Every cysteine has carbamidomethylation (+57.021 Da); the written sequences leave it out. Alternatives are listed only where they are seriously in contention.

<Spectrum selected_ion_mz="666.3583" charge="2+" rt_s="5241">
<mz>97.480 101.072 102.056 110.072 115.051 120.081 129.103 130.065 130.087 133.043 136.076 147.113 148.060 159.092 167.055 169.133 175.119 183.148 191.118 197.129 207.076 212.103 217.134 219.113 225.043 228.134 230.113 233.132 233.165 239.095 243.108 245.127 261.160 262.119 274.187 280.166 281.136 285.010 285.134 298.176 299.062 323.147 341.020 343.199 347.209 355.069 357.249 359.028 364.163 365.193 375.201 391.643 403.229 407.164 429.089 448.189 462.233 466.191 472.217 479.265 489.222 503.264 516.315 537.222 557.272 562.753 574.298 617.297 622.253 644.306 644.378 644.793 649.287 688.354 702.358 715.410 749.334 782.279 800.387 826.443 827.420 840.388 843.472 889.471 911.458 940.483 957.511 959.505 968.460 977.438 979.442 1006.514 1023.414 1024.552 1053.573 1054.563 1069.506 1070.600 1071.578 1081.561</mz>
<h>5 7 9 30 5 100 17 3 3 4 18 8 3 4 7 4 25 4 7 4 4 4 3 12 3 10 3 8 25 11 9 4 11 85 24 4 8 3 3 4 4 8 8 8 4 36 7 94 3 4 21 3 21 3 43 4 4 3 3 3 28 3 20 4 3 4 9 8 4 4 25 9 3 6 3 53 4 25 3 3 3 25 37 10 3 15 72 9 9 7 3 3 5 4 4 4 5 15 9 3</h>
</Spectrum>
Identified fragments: imm(Q) at 101.07 | imm(E) at 102.06 | b1+ at 115.05 | imm(F) at 120.08 | y1+ at 175.12 | internal LN at 228.13 | internal FL-CO at 233.17 | internal NQ at 243.11 | internal FL at 261.16 | b2+ at 262.12 | y2+ at 274.19 | a3+ at 347.21 | b3+ at 375.20 | y3+ at 403.23 | b4-NH3+ at 472.22 | y8++ at 479.27 | internal FLNQ at 503.26 | y4+ at 516.32 | b5+ at 617.30 | y5+ at 644.38 | b6+ at 688.35 | y6+ at 715.41 | y7-NH3+ at 826.44 | y7+ at 843.47 | b8-H2O+ at 911.46 | y8-NH3+ at 940.48 | y8+ at 957.51 | y9-NH3+ at 1053.57 | y9+ at 1070.60
Putative peptide: [Carbamyl]-AFLNQAQIEVR (confidence 0.99)
Mods: carbamylation on the N-terminus; Calculated mass: 1330.6993 Da; Error: +2.0 ppm; Cleavages seen: 10 of 10; Source protein: Dual specificity tyrosine-phosphorylation-regulated kinase 1A (DYRK1A, Q13627); Position in protein: 195-205; Observed mass: 1330.702 Da; Residues whose order the peaks leave open: none

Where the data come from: The sample was prepared from Homo sapiens. The sample: strain: U2OS; extract: His10-SUMO-2 conjugate purification (denaturing). Proteins were cut into peptides with trypsin. Fragmentation: HCD.